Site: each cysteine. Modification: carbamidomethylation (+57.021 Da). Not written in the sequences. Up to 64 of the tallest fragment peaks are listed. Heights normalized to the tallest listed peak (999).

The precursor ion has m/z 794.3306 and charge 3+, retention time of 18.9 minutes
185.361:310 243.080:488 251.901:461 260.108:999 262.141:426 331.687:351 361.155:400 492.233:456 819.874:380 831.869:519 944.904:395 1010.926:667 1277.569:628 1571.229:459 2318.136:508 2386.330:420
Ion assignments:
- y2 +DK, 262.14
- y4 +TE, 492.23
- y12, 1277.57
- y15^2 +EQQ, 831.87
- y18^2 +DQD, 1010.93
- b2 +MQ, 260.11
- b3 +T, 361.16
- y17-NH3^2, 944.90
- b2-NH3, 243.08
Peptide: MQTDQDEQQGQGDGNKETEDK
How sure: probable
Also possible: none close
Modifications: none; Cleavages seen: 6 of 20; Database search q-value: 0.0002; Source protein: Heat shock protein 4b (HSPA4, A0A671WZW0); Residues: 524-544; Taxon: Sparus aurata; Observed mass: 2379.970 Da

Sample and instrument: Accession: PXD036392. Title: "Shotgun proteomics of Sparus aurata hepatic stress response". Source organism: Sparus aurata. Peptides were generated by digestion with trypsin. The instrument in this experiment was Q Exactive.